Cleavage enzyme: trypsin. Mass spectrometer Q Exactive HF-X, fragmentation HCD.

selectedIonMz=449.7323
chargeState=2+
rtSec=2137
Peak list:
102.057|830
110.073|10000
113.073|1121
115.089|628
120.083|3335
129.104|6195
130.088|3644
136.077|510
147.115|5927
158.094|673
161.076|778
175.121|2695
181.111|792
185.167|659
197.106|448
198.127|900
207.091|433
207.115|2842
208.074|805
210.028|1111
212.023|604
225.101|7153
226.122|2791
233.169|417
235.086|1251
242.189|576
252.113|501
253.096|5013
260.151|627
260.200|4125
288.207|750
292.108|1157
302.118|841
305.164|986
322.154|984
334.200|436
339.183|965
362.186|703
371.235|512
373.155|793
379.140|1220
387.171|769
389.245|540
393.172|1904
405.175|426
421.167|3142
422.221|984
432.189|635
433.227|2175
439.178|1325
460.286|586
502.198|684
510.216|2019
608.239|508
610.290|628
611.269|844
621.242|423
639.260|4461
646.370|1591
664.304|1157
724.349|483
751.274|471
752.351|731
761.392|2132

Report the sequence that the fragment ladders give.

The precursor is at m/z 449.7323, its charge is 2+, and its neutral mass is 897.450 Da.

y ions, from the C-terminus, starting at water plus a proton (19.018):
y1 147.115: +128.097 = K
y2 260.200: +113.085 = L/I
y3 389.245: +129.045 = E
y4 460.286: +71.041 = A
y5 646.370: +186.084 = W
y6 761.392: +115.022 = D
Step from the final y ion to the whole peptide (MH+): 137.07 = H

b series (read from the N-terminus; start 1.007, a proton):
b2 253.096: +252.089 = a gap consistent with D + H
b3 439.178: +186.082 = W
b4 510.216: +71.038 = A
b5 639.260: +129.044 = E
b6 752.351: +113.091 = L/I
Final b -> MH+ less water: 128.10 = K

Calculated mass 897.434 Da; matched peptide HDWAELK. The mass differences alone cannot distinguish L from I.

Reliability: 99%
Identified fragments: 147.115 = y1, 260.200 = y2, 389.245 = y3, 460.286 = y4, 646.370 = y5, 761.392 = y6, 253.096 = b2, 439.178 = b3, 510.216 = b4, 639.260 = b5, 752.351 = b6, 129.104 = y1-H2O, 130.088 = y1-NH3, 242.189 = y2-H2O, 371.235 = y3-H2O, 235.086 = b2-H2O, 421.167 = b3-H2O, 225.101 = a2, 611.269 = a5, 724.349 = a6, 302.118 = internal DW, 373.155 = internal DWA, 387.171 = internal WAE, 502.198 = internal DWAE, 102.057 = immonium E, 110.073 = immonium H